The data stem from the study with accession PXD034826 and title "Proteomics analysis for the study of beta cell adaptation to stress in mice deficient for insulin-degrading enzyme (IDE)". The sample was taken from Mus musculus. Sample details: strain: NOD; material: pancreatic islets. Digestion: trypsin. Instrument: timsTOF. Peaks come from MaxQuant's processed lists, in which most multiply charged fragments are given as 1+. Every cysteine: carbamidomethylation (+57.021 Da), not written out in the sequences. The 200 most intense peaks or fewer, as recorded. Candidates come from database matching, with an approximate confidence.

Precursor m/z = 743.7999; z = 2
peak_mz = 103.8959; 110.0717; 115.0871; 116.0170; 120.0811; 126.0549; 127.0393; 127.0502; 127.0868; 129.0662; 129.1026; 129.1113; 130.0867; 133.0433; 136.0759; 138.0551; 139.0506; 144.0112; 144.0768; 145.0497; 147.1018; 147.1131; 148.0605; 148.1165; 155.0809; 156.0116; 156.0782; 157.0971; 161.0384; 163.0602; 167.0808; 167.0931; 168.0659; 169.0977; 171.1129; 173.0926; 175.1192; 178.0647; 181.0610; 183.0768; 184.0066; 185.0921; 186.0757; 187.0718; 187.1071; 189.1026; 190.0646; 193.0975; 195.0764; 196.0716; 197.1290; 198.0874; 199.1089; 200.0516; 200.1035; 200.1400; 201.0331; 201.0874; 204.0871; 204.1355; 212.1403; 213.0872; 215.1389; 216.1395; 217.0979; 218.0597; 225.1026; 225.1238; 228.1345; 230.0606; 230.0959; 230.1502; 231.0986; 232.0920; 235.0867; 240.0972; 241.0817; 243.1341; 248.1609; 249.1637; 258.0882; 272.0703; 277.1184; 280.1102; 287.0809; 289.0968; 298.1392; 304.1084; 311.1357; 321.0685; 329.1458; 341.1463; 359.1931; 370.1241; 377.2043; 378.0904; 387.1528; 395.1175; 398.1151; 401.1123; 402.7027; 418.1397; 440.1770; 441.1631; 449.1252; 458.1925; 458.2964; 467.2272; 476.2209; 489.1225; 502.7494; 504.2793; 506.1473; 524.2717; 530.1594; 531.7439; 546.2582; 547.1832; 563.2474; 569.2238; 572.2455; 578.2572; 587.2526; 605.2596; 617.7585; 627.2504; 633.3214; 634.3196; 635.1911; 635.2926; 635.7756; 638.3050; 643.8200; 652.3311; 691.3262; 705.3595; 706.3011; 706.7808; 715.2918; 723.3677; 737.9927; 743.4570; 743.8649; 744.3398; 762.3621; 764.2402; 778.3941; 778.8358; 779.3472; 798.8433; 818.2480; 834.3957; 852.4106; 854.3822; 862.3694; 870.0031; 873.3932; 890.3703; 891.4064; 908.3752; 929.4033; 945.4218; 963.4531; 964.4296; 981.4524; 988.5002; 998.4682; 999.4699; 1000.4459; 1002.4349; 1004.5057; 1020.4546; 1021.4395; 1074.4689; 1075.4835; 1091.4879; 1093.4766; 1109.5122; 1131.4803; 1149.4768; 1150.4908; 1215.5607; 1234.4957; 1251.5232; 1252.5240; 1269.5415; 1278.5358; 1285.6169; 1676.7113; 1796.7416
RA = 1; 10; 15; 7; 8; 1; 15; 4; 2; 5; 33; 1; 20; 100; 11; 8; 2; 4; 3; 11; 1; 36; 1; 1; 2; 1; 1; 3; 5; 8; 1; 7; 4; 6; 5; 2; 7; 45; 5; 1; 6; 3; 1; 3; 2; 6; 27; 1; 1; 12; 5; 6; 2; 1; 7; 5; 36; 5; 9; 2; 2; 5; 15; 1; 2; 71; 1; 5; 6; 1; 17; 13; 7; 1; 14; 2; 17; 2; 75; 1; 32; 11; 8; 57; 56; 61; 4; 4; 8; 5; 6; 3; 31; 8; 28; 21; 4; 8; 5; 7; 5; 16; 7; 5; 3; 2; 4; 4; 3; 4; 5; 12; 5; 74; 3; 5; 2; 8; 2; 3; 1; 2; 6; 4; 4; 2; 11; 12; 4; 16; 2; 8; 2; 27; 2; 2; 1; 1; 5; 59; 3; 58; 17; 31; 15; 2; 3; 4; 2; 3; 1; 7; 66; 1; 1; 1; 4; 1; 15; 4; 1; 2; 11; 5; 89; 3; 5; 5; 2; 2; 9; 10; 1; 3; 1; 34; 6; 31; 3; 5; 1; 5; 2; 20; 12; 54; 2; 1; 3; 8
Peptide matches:
1) GCCQEEAQFETK - 99%
Formula: C59H91N17O24S2 | Precursor error: -0.8 ppm | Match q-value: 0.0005 | From protein: Selenoprotein F (Selenof, Q9ERR7) | Position in protein: 69-80 | Organism: Mus musculus | Residues the ladder does not order: none
Ions assigned: 147.1131 [y1 +K], 248.1609 [y2 +T], 377.2043 [y3 +E], 524.2717 [y4 +F], 652.3311 [y5 +Q], 723.3677 [y6 +A], 852.4106 [y7 +E], 981.4524 [y8 +E], 1109.5122 [y9 +Q], 1269.5415 [y10 +C], 715.2918 [y11 2+ +C], 218.0597 [b2 +GC], 378.0904 [b3 +C], 506.1473 [b4 +Q], 635.1911 [b5 +E], 764.2402 [b6 +E], 129.1026 [y1-H2O], 130.0867 [y1-NH3], 230.1502 [y2-H2O], 359.1931 [y3-H2O], 634.3196 [y5-H2O], 705.3595 [y6-H2O], 834.3957 [y7-H2O], 964.4296 [y8-NH3], 546.2582 [y9-H2O 2+], 1251.5232 [y10-H2O], 706.7808 [y11-NH3 2+], 200.0516 [b2-H2O], 489.1225 [b4-NH3], 818.2480 [b7-NH3], 190.0646 [a2], 173.0926 [int(EA-CO)], 183.0768 [int(EA-H2O)], 200.1035 [int(AQ)], 201.0874 [int(EA)], 213.0872 [int(ET-H2O)], 231.0986 [int(ET)], 277.1184 [int(FE)], 289.0968 [int(CQ)], 311.1357 [int(EAQ-H2O)], 321.0685 [int(CC)], 329.1458 [int(EAQ)], 387.1528 [int(QEE)], 418.1397 [int(CQE)], 449.1252 [int(CCQ)], 547.1832 [int(CQEE)], 120.0811 [F immonium], 133.0433 [C(cam) immonium], 148.1165 [y1 isotope], 249.1637 [y2 isotope], 1252.5240 [y10-H2O isotope]